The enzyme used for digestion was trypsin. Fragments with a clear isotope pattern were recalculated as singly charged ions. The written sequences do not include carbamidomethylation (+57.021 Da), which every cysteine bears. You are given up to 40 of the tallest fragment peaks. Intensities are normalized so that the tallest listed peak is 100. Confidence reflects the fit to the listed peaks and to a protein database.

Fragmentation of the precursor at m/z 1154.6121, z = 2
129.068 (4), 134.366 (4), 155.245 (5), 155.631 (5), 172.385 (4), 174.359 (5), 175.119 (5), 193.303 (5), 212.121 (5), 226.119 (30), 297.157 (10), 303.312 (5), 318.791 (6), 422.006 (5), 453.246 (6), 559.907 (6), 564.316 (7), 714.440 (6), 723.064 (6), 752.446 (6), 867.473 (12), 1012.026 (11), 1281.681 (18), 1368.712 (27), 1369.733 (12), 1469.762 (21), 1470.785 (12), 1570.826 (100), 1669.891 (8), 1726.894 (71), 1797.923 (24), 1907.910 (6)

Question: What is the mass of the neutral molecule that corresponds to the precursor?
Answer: Neutral mass = 2 × (m/z − 1.00728) = 2307.210 Da.

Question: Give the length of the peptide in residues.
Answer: Number of residues: 22.

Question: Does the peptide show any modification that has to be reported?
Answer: No modification to report.

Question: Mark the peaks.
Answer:
ion	m/z
y1	175.119
y6	752.446
y7	867.473
y11	1281.681
y12	1368.712
y13	1469.762
y14	1570.826
y15	1669.891
y16	1726.894
y17	1797.923
y19++	1012.026
b6-H2O	564.316
PQ internal	226.119
PQA internal	297.157
PQAGV internal	453.246

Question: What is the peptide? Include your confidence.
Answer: LATPQAGVTTSSLVDDVFFIAR
How sure: 99%

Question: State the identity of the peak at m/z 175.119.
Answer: The signal at m/z 175.119 is annotated y1: the last residue (R), charge 1+.

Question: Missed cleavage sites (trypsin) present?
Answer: There are none.

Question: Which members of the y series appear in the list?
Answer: y1, y6, y7, y11, y12, y13, y14, y15, y16, y17 and y19.